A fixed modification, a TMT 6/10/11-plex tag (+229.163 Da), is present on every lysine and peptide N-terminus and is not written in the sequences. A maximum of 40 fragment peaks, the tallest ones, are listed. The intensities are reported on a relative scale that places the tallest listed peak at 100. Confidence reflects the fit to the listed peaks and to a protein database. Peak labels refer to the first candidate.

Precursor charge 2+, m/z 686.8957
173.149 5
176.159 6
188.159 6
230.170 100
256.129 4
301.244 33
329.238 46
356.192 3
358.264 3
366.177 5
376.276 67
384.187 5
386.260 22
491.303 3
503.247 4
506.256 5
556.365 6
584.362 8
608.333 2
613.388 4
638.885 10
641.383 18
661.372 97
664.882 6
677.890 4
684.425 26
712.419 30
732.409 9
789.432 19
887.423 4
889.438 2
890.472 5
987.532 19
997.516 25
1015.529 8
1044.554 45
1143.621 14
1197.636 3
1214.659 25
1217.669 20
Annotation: 376.276 y1; 491.303 y2; 661.372 y4; 732.409 y5; 789.432 y6; 890.472 y7; 987.532 y8; 1044.554 y9; 329.238 b1; 386.260 b2; 584.362 b4; 641.383 b5; 712.419 b6; 997.516 b9; 301.244 a1; 358.264 a2; 556.365 a4; 613.388 a5; 684.425 a6; 677.890 p-H2O++; 256.129 internal-GPT; 230.170 whole tag
Call: VGPTGAP[Oxidation]GDK
P(correct): 75%
Runners-up: none

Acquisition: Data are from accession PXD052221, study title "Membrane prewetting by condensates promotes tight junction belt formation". organism=Canis lupus familiaris. Conditions of this sample: strain: MDCK-II. The protease used was trypsin. These spectra were measured on Orbitrap Fusion Lumos.